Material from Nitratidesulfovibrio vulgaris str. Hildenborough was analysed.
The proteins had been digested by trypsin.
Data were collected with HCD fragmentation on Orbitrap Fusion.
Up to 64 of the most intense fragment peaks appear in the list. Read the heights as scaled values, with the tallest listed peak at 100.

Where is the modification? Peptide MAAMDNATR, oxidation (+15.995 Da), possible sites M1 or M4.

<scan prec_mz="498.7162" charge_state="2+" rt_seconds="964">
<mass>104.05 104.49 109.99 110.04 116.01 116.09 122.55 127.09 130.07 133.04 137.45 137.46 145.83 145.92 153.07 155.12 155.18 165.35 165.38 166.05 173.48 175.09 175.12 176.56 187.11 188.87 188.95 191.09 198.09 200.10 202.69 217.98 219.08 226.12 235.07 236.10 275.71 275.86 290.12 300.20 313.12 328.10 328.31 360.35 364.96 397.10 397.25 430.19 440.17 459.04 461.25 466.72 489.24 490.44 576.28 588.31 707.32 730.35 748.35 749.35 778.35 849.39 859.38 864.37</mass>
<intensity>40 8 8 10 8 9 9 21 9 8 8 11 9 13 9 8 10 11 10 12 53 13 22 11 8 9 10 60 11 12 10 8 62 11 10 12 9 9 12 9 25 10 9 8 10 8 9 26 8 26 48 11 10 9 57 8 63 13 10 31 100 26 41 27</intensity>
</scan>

The ions b2 at 219.08, y6 at 707.32 and y7 at 778.35 fit M1 and not M4. The position is M1, as in M(+15.99)AAMDNATR.

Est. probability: 99%
Marked peaks:
| m/z | ion |
|---|---|
| 778.35 | y7 |
| 707.32 | y6 |
| 219.08 | b2 |
| 191.09 | a2 |
| 576.28 | y5 |
| 461.25 | y4 |
| 104.05 | immonium M |
| 849.39 | y8 |
| 175.12 | y1 |
| 290.12 | b3 |
| 466.72 | precursor-CH4SO++ |
| 226.12 | b3-CH4SO |